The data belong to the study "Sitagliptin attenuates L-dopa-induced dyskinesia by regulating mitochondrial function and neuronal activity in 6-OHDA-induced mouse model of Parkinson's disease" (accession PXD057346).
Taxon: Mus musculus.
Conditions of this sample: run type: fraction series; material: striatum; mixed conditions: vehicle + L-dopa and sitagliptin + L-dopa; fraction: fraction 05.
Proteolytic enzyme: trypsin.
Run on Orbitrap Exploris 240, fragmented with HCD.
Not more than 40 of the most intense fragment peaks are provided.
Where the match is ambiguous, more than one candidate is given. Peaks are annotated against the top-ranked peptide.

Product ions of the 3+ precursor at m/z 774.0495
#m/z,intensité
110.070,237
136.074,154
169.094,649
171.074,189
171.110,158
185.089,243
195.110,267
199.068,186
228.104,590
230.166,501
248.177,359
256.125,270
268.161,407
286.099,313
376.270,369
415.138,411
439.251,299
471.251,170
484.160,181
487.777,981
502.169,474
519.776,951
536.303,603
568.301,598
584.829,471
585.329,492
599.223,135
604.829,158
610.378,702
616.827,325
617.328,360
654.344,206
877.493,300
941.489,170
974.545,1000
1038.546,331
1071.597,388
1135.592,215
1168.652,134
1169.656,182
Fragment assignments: {"376.270": "y1", "610.378": "y3", "941.489": "y6", "471.251": "y6^2+", "1038.546": "y7", "519.776": "y7^2+", "1135.592": "y8", "568.301": "y8^2+", "616.827": "y9^2+", "877.493": "y6-64", "439.251": "y6-64^2+", "974.545": "y7-64", "487.777": "y7-64^2+", "1071.597": "y8-64", "536.303": "y8-64^2+", "1168.652": "y9-64", "584.829": "y9-64^2+", "199.068": "b2-18", "415.138": "b4-18", "502.169": "b5-18", "599.223": "b6-18", "256.125": "int. SPA", "268.161": "int. PAV", "110.070": "imm(H)", "230.166": "intact tag", "585.329": "y9-64^2+ M+1", "617.328": "y9^2+ M+1", "1169.656": "y9-64 M+1"}
Possible identities:
  [Acetyl]-SSDTSPAVVTTPPPPSM[Oxidation]PHK[TMT6plex] - 90%
Monoisotopic mass: 2319.1620 Da
Precursor error: -15.2 ppm
Intensity explained: 77%
Bond coverage: 6 of 19
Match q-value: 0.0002
Protein match: Gamma-adducin (Add3, Q9QYB5)
Residues: 2-21
Protein's organism: Mus musculus
Measured neutral mass: 2319.127 Da